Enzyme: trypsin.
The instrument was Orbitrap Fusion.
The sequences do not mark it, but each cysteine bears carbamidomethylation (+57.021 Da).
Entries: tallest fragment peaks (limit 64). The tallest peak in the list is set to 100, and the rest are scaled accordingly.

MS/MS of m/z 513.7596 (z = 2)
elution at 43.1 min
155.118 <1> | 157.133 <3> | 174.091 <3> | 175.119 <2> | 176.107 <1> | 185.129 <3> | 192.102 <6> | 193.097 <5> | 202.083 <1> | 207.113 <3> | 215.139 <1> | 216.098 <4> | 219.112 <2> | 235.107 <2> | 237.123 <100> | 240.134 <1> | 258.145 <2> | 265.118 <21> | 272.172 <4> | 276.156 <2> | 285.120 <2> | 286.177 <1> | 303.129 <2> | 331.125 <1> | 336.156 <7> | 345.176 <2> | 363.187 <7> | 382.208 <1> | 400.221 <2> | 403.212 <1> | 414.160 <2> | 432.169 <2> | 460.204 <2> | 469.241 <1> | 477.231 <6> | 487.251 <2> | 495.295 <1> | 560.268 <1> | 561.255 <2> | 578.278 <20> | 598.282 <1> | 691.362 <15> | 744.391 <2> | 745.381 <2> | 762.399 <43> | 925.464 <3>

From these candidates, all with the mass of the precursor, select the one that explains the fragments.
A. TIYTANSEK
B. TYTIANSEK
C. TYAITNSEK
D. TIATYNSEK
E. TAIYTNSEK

Candidate C.

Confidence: 99%
Fragment matches:
ion	m/z
y2 +EK	276.156
y3 +S	363.187
y4 +N	477.231
y5 +T	578.278
y6 +I	691.362
y7 +A	762.399
y8 +Y	925.464
b2 +TY	265.118
b3 +A	336.156
y2-H2O	258.145
y3-H2O	345.176
y4-NH3	460.204
y5-H2O	560.268
y5-NH3	561.255
y7-H2O	744.391
a2	237.123
internal AI-CO	157.133
internal AI	185.129
internal NS	202.083
internal YA-CO	207.113
internal IT	215.139
internal TN	216.098
internal YA	235.107
internal TNS-H2O	285.120
internal AIT	286.177
internal TNS	303.129
internal NSE	331.125
internal AITN	400.221